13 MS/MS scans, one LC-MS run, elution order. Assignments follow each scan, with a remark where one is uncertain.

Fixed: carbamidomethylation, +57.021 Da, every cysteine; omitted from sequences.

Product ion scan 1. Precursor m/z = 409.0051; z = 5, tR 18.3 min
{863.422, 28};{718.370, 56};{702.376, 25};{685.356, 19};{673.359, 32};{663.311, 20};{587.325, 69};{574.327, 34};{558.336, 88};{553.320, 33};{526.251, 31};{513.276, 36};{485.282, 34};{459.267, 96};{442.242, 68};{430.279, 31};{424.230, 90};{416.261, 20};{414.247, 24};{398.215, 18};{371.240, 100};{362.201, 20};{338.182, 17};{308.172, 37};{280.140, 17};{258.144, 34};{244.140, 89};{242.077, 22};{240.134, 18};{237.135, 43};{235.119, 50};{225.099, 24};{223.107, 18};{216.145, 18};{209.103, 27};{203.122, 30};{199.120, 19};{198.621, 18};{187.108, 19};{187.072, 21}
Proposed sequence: RSPTAQGEGGVHSLHSYEK selected as M+1
Match probability: 0.90
Mods: none
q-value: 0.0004
Order not shown by the fragments: R1-S2, P3-T4, Q6-H12, S13-L14, S16-K19
Assignments: a2 at 216.145 | b2 at 244.140 | y2-H2O at 258.144 | internal-HSL at 338.182 | a4 at 414.247 | b4-H2O at 424.230 | b4 at 442.242 | a5 at 485.282 | b5 at 513.276 | y4 at 526.251 | y5 at 663.311 | y7 at 863.422

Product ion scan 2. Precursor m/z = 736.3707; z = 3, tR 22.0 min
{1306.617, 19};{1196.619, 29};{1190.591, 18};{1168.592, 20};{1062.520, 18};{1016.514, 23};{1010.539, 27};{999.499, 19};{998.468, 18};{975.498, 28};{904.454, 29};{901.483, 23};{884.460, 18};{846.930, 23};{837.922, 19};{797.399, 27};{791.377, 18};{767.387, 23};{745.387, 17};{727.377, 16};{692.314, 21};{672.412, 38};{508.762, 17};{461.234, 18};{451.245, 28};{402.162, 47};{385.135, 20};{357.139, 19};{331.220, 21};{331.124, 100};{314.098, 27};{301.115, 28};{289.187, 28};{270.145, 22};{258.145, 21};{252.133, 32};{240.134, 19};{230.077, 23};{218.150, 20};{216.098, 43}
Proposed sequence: TNDALVAHRPDDSASPVERR selected as M+1
Match probability: 0.90
Mods: none
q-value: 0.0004
Order not shown by the fragments: T1-N2, L5-D11, S13-E18
Assignments: b2 at 216.098 | internal-ND at 230.077 | internal-NDA at 301.115 | b3-NH3 at 314.098 | b3 at 331.124 | y2 at 331.220 | b4-NH3 at 385.135 | b4 at 402.162 | y8^2+ at 451.245 | y9^2+ at 508.762 | y15-NH3^2+ at 837.922 | y8-NH3 at 884.460 | y8 at 901.483 | y9 at 1016.514 | b11 at 1190.591

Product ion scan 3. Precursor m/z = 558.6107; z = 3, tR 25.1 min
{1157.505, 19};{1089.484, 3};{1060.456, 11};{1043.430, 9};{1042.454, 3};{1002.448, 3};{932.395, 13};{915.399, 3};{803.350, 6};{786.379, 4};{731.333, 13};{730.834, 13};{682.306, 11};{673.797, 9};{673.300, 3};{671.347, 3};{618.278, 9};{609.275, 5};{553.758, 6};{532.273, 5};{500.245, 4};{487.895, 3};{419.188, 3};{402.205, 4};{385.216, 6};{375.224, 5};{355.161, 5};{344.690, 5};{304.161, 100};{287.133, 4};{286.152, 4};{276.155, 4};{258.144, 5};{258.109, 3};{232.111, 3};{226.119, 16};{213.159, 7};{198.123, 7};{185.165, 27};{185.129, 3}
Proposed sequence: VLPQESSEDRLDER selected as M+1
Match probability: 0.99
Mods: none
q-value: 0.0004
Order not shown by the fragments: V1-L2, S6-E8, E13-R14
Assignments: a2 at 185.165 | internal-PQ-CO at 198.123 | b2 at 213.159 | internal-PQ at 226.119 | internal-QE at 258.109 | y2-H2O at 286.152 | y2-NH3 at 287.133 | y2 at 304.161 | y5^2+ at 344.690 | internal-PQE at 355.161 | internal-DRL at 385.216 | y6^2+ at 402.205 | y3 at 419.188 | internal-DRLD at 500.245 | y4 at 532.273 | y9^2+ at 553.758 | y10-H2O^2+ at 609.275 | y10^2+ at 618.278 | y5-NH3 at 671.347 | y11-H2O^2+ at 673.300 | y11-NH3^2+ at 673.797 | y11^2+ at 682.306 | y12^2+ at 730.834 | y12^2+ isotope at 731.333 | y6-NH3 at 786.379 | y8-NH3 at 1002.448 | y9-NH3 at 1089.484

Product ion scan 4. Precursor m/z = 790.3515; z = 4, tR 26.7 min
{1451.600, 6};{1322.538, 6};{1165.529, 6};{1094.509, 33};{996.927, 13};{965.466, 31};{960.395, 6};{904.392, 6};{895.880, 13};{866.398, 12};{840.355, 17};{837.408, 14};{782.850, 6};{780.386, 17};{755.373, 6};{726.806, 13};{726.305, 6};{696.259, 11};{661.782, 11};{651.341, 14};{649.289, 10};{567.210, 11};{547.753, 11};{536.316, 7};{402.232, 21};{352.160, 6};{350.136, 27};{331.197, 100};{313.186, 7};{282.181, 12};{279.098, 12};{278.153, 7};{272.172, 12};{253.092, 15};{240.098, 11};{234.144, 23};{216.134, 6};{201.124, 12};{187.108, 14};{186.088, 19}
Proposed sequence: VSIVHDEGQEAGQQDIENDRCGASCAPSK selected as M+1
Match probability: 0.95
Mods: only the fixed ones
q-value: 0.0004
Order not shown by the fragments: V1-S2, I3-H5, G12-Q13, N18-A23, S24-C25, S28-K29
Assignments: internal-GQ at 186.088 | b2 at 187.108 | internal-SI at 201.124 | y2-H2O at 216.134 | y2 at 234.144 | internal-HD at 253.092 | b3-H2O at 282.181 | y3-H2O at 313.186 | y3 at 331.197 | y7-NH3^2+ at 352.160 | y4 at 402.232 | b5 at 536.316 | b10^2+ at 547.753 | y6 at 649.289 | b6 at 651.341 | y12^2+ at 661.782 | y13^2+ at 726.305 | y13^2+ isotope at 726.806 | b7 at 780.386 | y14^2+ at 782.850 | b8 at 837.408 | y15^2+ at 840.355 | y16-NH3^2+ at 895.880 | y16^2+ at 904.392 | b9 at 965.466 | y18^2+ at 996.927 | b10 at 1094.509 | b11 at 1165.529 | y12 at 1322.538 | y13 at 1451.600

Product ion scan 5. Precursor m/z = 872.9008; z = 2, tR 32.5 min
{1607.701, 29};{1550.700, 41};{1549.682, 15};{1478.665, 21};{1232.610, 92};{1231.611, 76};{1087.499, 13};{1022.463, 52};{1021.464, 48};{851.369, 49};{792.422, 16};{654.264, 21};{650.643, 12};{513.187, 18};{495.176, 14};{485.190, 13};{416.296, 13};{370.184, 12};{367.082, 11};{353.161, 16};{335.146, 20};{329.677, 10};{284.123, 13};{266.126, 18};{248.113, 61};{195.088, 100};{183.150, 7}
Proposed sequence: HGASCPIGIGVSCSADR selected as M+1
Match probability: 0.90
Mods: only the fixed ones
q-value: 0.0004
Order not shown by the fragments: H1-G2, P6-I7, G8-I9, G10-R17
Assignments: b2 at 195.088 | b3-H2O at 248.113 | b3 at 266.126 | b4-H2O at 335.146 | b4 at 353.161 | a5 at 485.190 | b5-H2O at 495.176 | b5 at 513.187 | y8 at 851.369 | y10 at 1021.464 | y10 isotope at 1022.463 | y12 at 1231.611 | y12 isotope at 1232.610 | y14 at 1478.665

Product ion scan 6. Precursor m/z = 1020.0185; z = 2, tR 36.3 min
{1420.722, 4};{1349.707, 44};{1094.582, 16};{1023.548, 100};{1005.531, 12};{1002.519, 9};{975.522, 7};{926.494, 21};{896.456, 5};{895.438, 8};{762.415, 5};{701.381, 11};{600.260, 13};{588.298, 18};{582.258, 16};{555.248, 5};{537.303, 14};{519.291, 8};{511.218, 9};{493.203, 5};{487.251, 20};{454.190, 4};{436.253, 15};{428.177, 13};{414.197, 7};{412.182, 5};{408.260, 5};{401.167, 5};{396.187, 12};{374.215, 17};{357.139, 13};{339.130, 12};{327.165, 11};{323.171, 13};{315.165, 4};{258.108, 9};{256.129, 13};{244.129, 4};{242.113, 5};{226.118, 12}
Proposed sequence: ADSTATAAPSAAPPQLTGPEGK selected as M+1
Match probability: 0.90
Mods: none
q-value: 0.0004
Order not shown by the fragments: A1-A8, P9-A11, P14-Q15, G18-K22
Assignments: internal-PQ at 226.118 | internal-ATA at 244.129 | internal-APS at 256.129 | y3-H2O at 315.165 | internal-PPQ at 323.171 | internal-AAPS at 327.165 | b4-H2O at 357.139 | b5-H2O at 428.177 | internal-PPQL at 436.253 | y5 at 487.251 | internal-PPQLT at 537.303 | y6 at 588.298 | b7-H2O at 600.260 | y7 at 701.381 | y9 at 926.494 | y10-H2O at 1005.531 | y10 at 1023.548 | y11 at 1094.582 | y14 at 1349.707

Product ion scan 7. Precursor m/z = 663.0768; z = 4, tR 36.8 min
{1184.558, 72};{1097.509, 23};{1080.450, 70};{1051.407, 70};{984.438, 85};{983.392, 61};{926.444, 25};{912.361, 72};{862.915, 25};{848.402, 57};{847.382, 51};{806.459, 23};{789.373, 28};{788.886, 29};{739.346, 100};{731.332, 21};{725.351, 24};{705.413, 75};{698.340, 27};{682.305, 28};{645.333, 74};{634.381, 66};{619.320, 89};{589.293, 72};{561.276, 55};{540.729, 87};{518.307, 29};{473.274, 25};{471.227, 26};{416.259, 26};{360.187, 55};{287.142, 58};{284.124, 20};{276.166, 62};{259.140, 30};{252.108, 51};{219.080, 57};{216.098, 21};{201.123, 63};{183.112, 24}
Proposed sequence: RLTFVNCGDREEVFQVHHNYK selected as M+1
Match probability: 0.90
Mods: only the fixed ones
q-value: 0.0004
Order not shown by the fragments: R1-F4, V5-E12, F14-Q15, H18-K21
Assignments: b4 at 518.307 | y4 at 561.276 | y5 at 698.340 | b12^2+ at 739.346 | b13^2+ at 788.886 | b15^2+ at 926.444

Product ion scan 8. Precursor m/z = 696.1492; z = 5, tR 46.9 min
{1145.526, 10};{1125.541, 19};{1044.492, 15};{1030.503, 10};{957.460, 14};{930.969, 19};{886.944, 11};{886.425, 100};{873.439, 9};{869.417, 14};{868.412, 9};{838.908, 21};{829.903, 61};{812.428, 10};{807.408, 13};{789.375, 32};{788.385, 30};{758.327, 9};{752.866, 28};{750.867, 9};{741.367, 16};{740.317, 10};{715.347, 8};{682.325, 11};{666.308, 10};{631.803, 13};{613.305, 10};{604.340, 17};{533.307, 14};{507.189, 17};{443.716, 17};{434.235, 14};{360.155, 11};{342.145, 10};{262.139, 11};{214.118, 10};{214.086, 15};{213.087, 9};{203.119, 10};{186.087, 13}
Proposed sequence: RAEQQQQQQHELATIAVSTVNASAPPYNMHK selected as M+1
Match probability: 0.90
Mods: none
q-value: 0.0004
Order not shown by the fragments: R1-Q5, E11-L12, I15-A16, V17-S18, T19-A22, P26-K31
Assignments: internal-NA at 186.087 | internal-VN at 214.118 | y7^2+ at 443.716 | b5 at 613.305 | b10^2+ at 631.803 | y13^2+ at 715.347 | internal-PPYNMH at 740.317 | b6 at 741.367 | b12^2+ at 752.866 | b13^2+ at 788.385 | y6 at 789.375 | b14-H2O^2+ at 829.903 | b14^2+ at 838.908 | b7 at 869.417 | y7 at 886.425 | b15-NH3^2+ at 886.944 | b16^2+ at 930.969 | y8 at 957.460 | y9 at 1044.492 | b9 at 1125.541

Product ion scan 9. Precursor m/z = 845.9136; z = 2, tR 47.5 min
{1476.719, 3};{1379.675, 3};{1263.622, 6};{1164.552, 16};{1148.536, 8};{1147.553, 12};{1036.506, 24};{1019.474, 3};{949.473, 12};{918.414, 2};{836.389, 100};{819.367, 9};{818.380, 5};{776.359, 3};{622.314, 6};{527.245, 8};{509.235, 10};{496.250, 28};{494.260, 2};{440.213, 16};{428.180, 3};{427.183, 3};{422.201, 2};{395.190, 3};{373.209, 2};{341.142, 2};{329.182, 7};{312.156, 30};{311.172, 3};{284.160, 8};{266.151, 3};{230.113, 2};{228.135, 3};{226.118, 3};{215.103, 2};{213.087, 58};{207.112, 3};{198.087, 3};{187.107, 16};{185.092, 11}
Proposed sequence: DVPDVQSIPQDSFSR selected as M+1
Match probability: 0.99
Mods: none
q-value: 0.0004
Order not shown by the fragments: D1-V2, P9-D11, S12-R15
Assignments: internal-PD-CO at 185.092 | a2 at 187.107 | internal-PD at 213.087 | b2 at 215.103 | internal-PQ at 226.118 | internal-VQ at 228.135 | a3 at 284.160 | internal-QSI-H2O at 311.172 | b3 at 312.156 | internal-QSI at 329.182 | b4 at 427.183 | internal-PQDS at 428.180 | internal-PDVQ at 440.213 | y4 at 496.250 | internal-PDVQS at 527.245 | y7-H2O at 818.380 | y7-NH3 at 819.367 | y7 at 836.389 | y8 at 949.473 | y9-NH3 at 1019.474 | y9 at 1036.506 | y10 at 1164.552 | y11 at 1263.622

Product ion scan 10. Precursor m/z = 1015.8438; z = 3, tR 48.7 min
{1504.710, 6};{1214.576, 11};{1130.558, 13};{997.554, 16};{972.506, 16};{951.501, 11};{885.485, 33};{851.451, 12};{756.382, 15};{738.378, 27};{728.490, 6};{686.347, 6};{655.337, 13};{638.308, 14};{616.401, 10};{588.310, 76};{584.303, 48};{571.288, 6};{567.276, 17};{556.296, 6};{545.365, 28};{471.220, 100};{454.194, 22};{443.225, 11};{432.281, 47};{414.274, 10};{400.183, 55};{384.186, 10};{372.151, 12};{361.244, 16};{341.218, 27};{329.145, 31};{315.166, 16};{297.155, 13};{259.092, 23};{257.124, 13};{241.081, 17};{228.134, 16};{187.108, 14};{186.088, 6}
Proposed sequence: VSQVPVSSPPGYSAIADGNSSASPSIPQTSR selected as M+2
Match probability: 0.55
Other contenders: another sequence or form - 0.45
Assignments: b2 at 187.108 | b3-H2O at 297.155 | b3 at 315.166 | y5-NH3 at 571.288 | y5 at 588.310 | y8 at 885.485 | y9 at 972.506

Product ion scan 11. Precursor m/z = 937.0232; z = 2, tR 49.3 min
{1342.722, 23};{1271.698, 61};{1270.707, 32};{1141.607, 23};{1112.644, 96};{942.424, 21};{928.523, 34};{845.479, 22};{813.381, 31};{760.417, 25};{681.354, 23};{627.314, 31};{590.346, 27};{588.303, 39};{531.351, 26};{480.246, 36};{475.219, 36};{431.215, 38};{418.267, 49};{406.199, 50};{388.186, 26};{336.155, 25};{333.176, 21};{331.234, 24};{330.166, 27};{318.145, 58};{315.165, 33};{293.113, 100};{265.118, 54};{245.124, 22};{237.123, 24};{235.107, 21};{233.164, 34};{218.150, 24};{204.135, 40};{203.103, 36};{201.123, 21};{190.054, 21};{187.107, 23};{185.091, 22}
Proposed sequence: LFTGGQRPAVNIGLSVSR selected as M+1
Match probability: 0.60
Other contenders: another sequence or form - 0.40
Assignments: a2 at 233.164 | y2-NH3 at 245.124 | b7 at 760.417 | y8 at 845.479 | y11 at 1112.644 | b11 at 1141.607

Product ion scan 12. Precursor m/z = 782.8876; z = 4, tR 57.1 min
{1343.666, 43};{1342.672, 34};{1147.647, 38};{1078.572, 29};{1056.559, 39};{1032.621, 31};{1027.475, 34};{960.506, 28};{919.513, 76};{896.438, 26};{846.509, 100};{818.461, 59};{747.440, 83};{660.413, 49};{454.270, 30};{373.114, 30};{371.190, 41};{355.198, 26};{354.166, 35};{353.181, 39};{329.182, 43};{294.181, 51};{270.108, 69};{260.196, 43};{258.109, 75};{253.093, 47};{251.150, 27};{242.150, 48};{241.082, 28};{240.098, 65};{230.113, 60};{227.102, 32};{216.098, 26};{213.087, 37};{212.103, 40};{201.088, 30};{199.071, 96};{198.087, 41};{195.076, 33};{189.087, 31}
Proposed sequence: QEIQSLQSMIHDGTSLSTDHTSTLEQLK selected as M+1
Match probability: 0.60
Other contenders: another sequence or form - 0.40
Assignments: a2 at 230.113 | b2-H2O at 240.098 | b2-NH3 at 241.082 | b2 at 258.109 | y2 at 260.196 | internal-IQS at 329.182 | b3-H2O at 353.181 | b3-NH3 at 354.166 | b3 at 371.190 | y7 at 818.461 | b8-H2O at 896.438 | y8 at 919.513 | b9-H2O at 1027.475 | y9 at 1056.559 | y12-NH3 at 1342.672 | y12-NH3 isotope at 1343.666

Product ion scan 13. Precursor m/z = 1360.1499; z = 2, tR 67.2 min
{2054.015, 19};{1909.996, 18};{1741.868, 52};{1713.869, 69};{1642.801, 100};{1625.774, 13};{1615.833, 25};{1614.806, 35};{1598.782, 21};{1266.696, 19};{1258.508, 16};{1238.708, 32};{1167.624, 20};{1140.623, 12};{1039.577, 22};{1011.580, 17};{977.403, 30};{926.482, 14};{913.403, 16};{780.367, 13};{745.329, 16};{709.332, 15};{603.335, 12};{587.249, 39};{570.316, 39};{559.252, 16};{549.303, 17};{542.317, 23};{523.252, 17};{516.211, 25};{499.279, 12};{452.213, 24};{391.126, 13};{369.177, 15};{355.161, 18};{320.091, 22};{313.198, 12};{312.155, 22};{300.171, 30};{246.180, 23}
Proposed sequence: RGVWAPTSALQVCSEVPVDGM[Oxidation]AWAD selected as M+1
Match probability: 0.85
Other contenders: another sequence or form - 0.15
Mods: oxidation on M21
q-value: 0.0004
Order not shown by the fragments: R1-V3, P6-A9, C13-E15, P17-D25
Assignments: internal-PVD at 312.155 | b3 at 313.198 | internal-DGM[Oxidation] at 320.091 | internal-PVDG at 369.177 | internal-DGM[Oxidation]A at 391.126 | b4 at 499.279 | internal-PVDGM[Oxidation] at 516.211 | a5 at 542.317 | b5 at 570.316 | internal-PVDGM[Oxidation]A at 587.249 | y9-CH4SO at 913.403 | b9 at 926.482 | y9 at 977.403 | a10 at 1011.580 | b10 at 1039.577 | b11 at 1167.624 | a12 at 1238.708 | b12 at 1266.696 | a15 at 1614.806 | b15-NH3 at 1625.774 | b15 at 1642.801 | a16 at 1713.869 | b16 at 1741.868

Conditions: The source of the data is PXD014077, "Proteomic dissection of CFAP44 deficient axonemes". Sample source (organism): Leishmania mexicana MHOM/GT/2001/U1103. Sample conditions: strain: MHOM/GT/2001/U1103 Cas9 T7; material: flagellar skeletons (axonemes) of promastigotes; genotype: parental (Cas9 T7); extract: detergent- and salt-insoluble flagellar skeleton fraction. Proteins were digested with trypsin. Acquisition details: instrument Q Exactive, fragmentation HCD.